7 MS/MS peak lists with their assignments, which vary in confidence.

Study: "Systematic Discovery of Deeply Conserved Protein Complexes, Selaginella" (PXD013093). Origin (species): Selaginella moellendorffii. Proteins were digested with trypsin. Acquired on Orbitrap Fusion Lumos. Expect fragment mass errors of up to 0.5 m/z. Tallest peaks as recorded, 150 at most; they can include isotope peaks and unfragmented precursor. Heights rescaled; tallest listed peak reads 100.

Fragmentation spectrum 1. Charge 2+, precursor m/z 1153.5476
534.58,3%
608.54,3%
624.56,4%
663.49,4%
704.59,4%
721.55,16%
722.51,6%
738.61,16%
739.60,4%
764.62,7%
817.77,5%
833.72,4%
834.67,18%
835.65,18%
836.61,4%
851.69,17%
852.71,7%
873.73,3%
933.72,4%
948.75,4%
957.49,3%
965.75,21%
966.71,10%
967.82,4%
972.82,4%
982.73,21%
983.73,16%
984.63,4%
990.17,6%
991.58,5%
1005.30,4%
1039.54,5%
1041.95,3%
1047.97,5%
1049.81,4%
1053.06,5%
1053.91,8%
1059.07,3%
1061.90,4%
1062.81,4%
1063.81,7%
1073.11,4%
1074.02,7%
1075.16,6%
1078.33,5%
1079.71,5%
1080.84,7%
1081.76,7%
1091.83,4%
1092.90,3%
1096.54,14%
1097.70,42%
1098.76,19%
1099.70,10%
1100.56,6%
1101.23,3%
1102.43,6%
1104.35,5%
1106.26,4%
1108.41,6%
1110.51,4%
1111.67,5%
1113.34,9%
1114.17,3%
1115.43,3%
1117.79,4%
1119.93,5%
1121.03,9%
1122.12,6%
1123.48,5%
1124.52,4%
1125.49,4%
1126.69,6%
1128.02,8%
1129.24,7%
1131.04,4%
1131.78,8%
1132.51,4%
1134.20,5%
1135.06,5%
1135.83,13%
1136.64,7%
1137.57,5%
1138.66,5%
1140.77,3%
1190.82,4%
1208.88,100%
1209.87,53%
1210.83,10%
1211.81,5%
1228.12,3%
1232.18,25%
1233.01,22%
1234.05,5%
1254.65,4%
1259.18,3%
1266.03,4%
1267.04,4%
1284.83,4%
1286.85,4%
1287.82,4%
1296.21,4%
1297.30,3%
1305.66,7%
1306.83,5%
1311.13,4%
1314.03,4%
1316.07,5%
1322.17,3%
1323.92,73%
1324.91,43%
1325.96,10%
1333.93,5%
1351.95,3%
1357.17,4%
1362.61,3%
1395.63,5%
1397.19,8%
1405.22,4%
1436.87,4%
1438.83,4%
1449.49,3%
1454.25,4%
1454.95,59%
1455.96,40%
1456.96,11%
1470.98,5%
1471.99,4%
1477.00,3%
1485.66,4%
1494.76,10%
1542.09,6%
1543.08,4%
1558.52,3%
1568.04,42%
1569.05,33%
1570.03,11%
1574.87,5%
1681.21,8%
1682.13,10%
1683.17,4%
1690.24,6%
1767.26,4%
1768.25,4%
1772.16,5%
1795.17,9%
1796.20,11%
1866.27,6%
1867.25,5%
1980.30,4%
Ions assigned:
534.58 y4
663.49 y5 +E
764.62 y6 +T
1111.67 y9 +EFA
1208.88 y10 +P
1323.92 y11 +D
1454.95 y12 +M
1568.04 y13 +L
1795.17 y15 +NL
738.61 b7
851.69 b8 +L
1097.70 b10 +MD
1470.98 b13 +PEF
1542.09 b14 +A
1772.16 b16 +TE
1190.82 y10-H2O
1436.87 y12-H2O
608.54 b6-NH3
721.55 b7-NH3
833.72 b8-H2O
834.67 b8-NH3
965.75 b9-NH3
1079.71 b10-H2O
982.73 y8 or b9
722.51 b7-NH3 13C
739.60 b7 13C
852.71 b8 13C
966.71 b9-NH3 13C
1098.76 b10 13C
1209.87 y10 13C
1324.91 y11 13C
1455.96 y12 13C
1471.99 b13 13C
1543.08 b14 13C
1569.05 y13 13C
1796.20 y15 13C
Peptide call: NPDLANLLMDPEFATEMVER at M+1 80%; NPDLAN[+0.9840]LLMDPEFATEMVER 15%
The extra dalton could be deamidation or an isotope peak.

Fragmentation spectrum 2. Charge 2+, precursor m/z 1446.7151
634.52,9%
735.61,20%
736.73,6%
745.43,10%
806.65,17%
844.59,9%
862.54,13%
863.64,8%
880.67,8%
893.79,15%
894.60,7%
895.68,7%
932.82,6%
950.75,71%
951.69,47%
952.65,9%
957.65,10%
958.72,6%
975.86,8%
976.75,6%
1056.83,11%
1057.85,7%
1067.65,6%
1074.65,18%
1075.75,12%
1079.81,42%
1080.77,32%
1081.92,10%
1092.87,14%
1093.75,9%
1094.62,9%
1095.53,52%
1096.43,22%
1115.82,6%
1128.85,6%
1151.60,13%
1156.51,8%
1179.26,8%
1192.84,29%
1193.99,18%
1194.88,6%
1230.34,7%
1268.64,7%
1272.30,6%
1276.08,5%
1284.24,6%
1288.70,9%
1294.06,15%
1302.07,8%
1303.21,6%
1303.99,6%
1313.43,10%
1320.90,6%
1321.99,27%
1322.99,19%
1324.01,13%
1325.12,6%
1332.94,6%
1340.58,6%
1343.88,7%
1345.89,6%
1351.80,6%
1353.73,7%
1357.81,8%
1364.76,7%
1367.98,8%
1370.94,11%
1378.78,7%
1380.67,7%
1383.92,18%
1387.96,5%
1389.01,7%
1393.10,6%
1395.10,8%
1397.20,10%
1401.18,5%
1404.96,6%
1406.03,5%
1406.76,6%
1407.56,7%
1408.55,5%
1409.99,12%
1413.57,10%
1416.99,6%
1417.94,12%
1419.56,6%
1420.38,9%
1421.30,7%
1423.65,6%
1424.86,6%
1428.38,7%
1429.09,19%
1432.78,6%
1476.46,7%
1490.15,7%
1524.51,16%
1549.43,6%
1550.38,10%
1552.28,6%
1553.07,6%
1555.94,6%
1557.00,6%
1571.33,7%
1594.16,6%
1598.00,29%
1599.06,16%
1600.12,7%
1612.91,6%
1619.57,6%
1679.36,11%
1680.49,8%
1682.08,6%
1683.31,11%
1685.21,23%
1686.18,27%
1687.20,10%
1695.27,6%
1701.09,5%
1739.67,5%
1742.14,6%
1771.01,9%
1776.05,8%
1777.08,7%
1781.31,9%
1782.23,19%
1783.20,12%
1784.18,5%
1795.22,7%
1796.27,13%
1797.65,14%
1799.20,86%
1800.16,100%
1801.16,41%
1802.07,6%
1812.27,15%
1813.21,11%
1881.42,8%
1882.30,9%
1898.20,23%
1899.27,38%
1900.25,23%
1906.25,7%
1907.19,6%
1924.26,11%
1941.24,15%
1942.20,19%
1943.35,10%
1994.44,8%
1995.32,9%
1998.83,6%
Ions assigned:
634.52 y5
735.61 y6 +T
806.65 y7 +A
893.79 y8 +S
950.75 y9 +G
1079.81 y10 +E
1192.84 y11 +L
1321.99 y12 +E
1598.00 y14 +FE
1685.21 y15 +S
1899.27 y17 +VN[+0.9840]
1294.06 y23^2+
880.67 b8
1092.87 b10 +LV
1942.20 b17
932.82 y9-H2O
975.86 b9-H2O
1424.86 b13-NH3
1682.08 b15-H2O
736.73 y6 13C
894.60 y8 13C
951.69 y9 13C
1080.77 y10 13C
1093.75 b10 13C
1193.99 y11 13C
1322.99 y12 13C
1599.06 y14 13C
1686.18 y15 13C
1900.25 y17 13C
1943.35 b17 13C
Peptide call: SFATTSWVLVN[+0.9840]SFEELEGSATFQALR at M+1 45%; SFATTSWVLVNSFEELEGSATFQALR at M+2 45%
The extra dalton could be deamidation or an isotope peak.

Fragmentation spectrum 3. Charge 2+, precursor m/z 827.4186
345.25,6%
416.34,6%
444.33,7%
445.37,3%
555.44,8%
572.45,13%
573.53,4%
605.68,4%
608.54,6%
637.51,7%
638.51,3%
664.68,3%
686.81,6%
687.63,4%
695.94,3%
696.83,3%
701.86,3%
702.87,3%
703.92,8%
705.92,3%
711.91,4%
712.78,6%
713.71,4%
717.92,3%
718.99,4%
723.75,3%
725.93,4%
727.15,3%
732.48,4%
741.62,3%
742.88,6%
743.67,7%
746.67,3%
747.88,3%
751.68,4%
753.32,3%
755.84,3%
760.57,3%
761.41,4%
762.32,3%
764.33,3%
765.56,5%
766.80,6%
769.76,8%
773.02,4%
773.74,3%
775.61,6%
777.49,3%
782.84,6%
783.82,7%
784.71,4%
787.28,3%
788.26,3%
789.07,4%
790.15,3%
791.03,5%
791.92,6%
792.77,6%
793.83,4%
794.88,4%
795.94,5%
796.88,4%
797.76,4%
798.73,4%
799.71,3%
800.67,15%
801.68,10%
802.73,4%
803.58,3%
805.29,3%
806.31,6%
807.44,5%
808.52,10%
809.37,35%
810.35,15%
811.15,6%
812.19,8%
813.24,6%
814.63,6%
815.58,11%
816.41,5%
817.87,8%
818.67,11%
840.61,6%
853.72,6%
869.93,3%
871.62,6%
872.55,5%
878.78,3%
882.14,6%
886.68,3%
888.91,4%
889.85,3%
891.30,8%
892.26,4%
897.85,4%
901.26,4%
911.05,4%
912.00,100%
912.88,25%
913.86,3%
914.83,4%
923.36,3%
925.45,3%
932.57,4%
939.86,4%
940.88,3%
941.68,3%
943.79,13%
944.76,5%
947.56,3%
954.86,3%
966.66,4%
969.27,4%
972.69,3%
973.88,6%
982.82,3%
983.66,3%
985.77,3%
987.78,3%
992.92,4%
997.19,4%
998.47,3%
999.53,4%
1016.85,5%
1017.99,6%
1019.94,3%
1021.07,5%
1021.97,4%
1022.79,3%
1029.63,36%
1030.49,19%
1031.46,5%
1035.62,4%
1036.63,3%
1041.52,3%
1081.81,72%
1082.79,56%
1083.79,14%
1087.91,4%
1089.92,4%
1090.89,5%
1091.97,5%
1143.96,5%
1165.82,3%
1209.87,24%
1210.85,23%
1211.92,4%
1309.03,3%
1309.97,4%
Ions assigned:
637.51 y4
800.67 y5 +Y
871.62 y6 +A
1081.81 y8 +PL
1209.87 y9 +Q
572.45 b5
555.44 b5-NH3
817.87 p-H2O^2+
573.53 b5 13C
638.51 y4 13C
1082.79 y8 13C
1210.85 y9 13C
Peptide call: MVNVQPLAYWEFR at M+1 98%
Modified residues: none
Theoretical neutral mass: 1651.8181 Da
Order taken from the database: M1-V4, P6-L7, W10-R13

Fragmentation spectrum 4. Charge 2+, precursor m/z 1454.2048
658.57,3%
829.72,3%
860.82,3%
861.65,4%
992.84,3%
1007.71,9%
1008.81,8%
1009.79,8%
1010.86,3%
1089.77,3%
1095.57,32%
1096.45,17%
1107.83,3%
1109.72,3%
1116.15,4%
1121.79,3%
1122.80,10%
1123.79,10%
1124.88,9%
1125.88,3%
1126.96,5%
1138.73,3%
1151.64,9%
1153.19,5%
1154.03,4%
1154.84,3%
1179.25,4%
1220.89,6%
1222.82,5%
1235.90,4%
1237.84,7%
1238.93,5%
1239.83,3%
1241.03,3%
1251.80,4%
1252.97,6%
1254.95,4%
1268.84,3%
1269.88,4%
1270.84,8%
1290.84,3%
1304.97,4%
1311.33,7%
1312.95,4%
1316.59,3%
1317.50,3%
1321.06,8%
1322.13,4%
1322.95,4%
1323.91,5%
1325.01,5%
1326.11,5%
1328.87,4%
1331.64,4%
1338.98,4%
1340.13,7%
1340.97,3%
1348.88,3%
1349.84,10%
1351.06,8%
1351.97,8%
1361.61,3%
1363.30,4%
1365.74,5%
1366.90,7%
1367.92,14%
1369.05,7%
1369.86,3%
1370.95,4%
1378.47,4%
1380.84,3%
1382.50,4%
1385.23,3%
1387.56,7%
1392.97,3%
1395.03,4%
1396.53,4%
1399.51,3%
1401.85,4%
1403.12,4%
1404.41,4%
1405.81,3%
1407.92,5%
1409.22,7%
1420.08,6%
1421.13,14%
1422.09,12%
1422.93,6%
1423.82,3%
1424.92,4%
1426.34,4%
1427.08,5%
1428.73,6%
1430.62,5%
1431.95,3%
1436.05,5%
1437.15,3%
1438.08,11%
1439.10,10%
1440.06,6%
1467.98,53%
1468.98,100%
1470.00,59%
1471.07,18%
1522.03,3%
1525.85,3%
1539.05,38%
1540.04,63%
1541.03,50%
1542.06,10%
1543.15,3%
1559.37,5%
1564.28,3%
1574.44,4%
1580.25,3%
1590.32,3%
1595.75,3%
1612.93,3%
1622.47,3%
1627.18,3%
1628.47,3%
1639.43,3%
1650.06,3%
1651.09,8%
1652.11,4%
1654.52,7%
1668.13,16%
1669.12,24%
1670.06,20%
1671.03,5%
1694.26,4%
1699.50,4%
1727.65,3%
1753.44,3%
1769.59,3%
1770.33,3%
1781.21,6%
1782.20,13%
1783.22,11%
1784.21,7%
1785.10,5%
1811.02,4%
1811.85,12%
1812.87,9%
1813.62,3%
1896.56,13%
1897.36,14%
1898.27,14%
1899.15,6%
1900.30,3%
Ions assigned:
658.57 y6
860.82 y8 +MA
1007.71 y9 +F
1122.80 y10 +D
1269.88 y11 +F
1370.95 y12 +T
1467.98 y13 +P
1539.05 y14 +A
1668.13 y15 +E
1781.21 y16 +L
1009.79 b8
1124.88 b9 +D
1237.84 b10 +L
1366.90 b11 +E
1438.08 b12 +A
1783.22 b15 +PTF
1522.03 y14-NH3
1650.06 y15-H2O
1651.09 y15-NH3
829.72 b7-NH3
992.84 b8-NH3
1107.83 b9-NH3
1220.89 b10-NH3
1348.88 b11-H2O
1349.84 b11-NH3
1420.08 b12-H2O
1338.98 a11
1010.86 b8 13C
1125.88 b9 13C
1238.93 b10 13C
1439.10 b12 13C
1652.11 y15-NH3 13C
1784.21 b15 13C
Peptide call: WVLVNSFYDLEAPTFDFMASELGPR at M+3 25%

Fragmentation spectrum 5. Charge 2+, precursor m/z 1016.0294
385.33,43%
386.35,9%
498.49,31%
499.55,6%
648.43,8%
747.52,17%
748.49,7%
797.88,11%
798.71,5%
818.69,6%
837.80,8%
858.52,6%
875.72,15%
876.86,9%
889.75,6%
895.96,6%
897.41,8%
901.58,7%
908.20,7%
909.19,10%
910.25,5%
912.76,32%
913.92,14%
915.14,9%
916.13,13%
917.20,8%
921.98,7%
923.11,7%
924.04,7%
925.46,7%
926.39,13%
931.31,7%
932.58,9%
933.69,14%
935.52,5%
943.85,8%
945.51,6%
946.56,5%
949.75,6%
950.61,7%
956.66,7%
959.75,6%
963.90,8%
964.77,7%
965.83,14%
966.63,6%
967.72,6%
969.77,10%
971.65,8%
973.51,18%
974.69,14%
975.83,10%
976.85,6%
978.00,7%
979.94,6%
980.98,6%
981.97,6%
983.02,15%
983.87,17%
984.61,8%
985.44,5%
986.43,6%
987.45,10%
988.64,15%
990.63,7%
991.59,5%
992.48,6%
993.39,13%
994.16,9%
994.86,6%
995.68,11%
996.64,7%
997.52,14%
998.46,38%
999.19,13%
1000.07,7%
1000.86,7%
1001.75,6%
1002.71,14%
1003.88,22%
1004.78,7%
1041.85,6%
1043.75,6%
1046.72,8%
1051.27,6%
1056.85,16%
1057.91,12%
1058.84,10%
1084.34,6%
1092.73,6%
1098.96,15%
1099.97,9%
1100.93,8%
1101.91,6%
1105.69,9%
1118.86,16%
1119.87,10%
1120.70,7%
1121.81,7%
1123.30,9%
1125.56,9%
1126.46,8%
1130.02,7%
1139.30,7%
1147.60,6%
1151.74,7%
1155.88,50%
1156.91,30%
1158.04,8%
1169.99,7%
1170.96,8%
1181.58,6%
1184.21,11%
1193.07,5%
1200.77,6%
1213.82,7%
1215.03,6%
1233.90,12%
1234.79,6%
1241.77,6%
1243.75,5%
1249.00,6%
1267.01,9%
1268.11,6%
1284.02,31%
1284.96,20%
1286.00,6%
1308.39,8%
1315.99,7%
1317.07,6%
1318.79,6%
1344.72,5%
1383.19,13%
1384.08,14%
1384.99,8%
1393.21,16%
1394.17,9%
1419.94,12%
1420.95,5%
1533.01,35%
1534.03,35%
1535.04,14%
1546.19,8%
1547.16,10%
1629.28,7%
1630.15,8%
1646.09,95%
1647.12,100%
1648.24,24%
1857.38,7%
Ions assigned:
385.33 y3 +PIR
498.49 y4 +I
797.88 y6 +WI
912.76 y7 +D
1098.96 y8 +W
1155.88 y9 +G
1284.02 y10 +Q
1383.19 y11 +V
1546.19 y12 +Y
648.43 b6
747.52 b7 +V
875.72 b8 +Q
932.58 b9 +G
1118.86 b10 +W
1233.90 b11 +D
1419.94 b12 +W
1533.01 b13 +I
1646.09 b14 +I
1267.01 y10-NH3
386.35 y3 13C
499.55 y4 13C
748.49 b7 13C
798.71 y6 13C
876.86 b8 13C
913.92 y7 13C
1099.97 y8 13C
1119.87 b10 13C
1156.91 y9 13C
1234.79 b11 13C
1268.11 y10-NH3 13C
1284.96 y10 13C
1420.95 b12 13C
1534.03 b13 13C
1547.16 y12 13C
1647.12 b14 13C
Peptide call: DVAAQYVQGWDWIIPIR at M+1 99%
Modified residues: none
Theoretical neutral mass: 2029.0421 Da
Order taken from the database: D1-Q5, P15-R17

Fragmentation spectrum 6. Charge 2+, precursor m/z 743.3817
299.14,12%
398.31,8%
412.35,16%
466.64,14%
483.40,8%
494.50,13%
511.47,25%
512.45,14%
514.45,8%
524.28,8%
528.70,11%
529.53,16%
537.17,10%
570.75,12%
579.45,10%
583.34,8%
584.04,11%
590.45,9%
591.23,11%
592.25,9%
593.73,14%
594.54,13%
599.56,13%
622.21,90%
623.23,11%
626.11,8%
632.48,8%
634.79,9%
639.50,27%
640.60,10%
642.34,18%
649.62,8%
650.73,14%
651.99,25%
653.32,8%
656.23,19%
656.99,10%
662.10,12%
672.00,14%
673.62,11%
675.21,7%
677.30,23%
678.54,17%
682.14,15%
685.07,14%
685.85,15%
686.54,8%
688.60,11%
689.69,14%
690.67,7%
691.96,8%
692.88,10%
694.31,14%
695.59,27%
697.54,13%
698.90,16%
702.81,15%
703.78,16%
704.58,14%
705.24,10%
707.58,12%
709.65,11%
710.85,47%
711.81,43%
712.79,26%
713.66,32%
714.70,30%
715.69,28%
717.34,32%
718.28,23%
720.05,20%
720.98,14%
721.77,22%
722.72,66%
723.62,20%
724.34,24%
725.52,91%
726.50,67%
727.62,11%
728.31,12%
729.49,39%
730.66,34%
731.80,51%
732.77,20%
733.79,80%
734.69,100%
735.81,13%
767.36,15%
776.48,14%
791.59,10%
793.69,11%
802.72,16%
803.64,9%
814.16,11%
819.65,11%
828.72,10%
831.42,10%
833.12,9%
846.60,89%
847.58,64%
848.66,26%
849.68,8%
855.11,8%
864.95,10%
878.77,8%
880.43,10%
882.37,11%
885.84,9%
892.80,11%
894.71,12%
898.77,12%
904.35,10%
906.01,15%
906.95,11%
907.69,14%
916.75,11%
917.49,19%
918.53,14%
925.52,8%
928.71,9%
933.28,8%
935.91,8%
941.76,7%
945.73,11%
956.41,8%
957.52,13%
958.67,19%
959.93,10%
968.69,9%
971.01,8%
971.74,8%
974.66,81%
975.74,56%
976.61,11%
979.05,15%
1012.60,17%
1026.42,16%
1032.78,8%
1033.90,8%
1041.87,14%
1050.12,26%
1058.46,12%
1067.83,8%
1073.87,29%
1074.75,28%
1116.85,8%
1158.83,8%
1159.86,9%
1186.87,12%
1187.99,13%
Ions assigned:
846.60 y8
974.66 y9 +Q
1186.87 y11 +LV
412.35 b4
511.47 b5 +V
639.50 b6 +Q
494.50 b5-NH3
733.79 p-H2O^2+
640.60 b6 13C
975.74 y9 13C
Peptide call: GQILVQPM[+15.9949]TGGPDR at M+1 95%
Modified residues: oxidation on M8
Theoretical neutral mass: 1483.7453 Da
Order taken from the database: G1-I3, P7-R14

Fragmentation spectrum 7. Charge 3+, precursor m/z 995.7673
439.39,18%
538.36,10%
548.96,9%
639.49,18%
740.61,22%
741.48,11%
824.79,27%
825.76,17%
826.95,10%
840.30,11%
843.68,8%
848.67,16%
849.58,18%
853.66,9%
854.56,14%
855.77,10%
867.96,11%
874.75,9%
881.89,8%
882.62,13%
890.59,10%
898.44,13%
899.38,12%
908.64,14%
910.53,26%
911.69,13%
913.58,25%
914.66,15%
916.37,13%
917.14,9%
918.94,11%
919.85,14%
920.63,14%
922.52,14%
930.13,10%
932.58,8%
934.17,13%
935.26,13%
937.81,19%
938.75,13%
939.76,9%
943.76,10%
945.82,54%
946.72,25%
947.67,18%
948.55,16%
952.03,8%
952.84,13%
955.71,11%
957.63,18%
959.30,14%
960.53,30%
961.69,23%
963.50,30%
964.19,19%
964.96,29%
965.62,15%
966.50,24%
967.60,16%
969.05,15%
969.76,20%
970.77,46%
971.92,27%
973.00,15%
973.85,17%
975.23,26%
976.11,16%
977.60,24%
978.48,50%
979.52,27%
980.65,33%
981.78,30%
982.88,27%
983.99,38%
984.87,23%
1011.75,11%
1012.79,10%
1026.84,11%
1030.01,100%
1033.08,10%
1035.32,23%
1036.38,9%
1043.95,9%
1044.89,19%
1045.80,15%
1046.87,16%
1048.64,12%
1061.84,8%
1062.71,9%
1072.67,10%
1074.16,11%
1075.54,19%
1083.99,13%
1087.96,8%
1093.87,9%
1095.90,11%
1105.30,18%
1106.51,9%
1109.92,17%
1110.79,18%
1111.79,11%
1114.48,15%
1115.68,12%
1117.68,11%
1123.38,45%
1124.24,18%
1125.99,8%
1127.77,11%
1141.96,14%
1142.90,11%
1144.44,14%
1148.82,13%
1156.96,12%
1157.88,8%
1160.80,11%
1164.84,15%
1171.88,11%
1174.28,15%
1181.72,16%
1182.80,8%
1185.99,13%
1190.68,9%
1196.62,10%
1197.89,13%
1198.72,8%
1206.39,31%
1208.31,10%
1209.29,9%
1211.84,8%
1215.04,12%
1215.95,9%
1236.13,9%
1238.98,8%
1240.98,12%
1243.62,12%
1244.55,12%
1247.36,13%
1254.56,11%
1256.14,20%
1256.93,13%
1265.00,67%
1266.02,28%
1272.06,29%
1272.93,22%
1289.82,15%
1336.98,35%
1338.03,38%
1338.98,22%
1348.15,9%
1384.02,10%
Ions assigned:
538.36 y4
913.58 y16^2+
970.77 y17^2+ +D
1156.96 y20^2+ +NEE
1272.06 y22^2+ +DD
1336.98 y23^2+ +E
916.37 b8
1123.38 b20^2+
1265.00 b23-H2O^2+
Peptide call: LSLEDDNEEDEGGDN[+0.9840]NQEQLTTVYEK 20%; LSLEDDNEEDEGGDNN[+0.9840]QEQLTTVYEK 15%; LSLEDDNEEDEGGDNNQEQLTTVYEK at M+1 15%; LSLEDDNEEDEGGDNNQEQ[+0.9840]LTTVYEK 5%
The extra dalton could be deamidation or an isotope peak.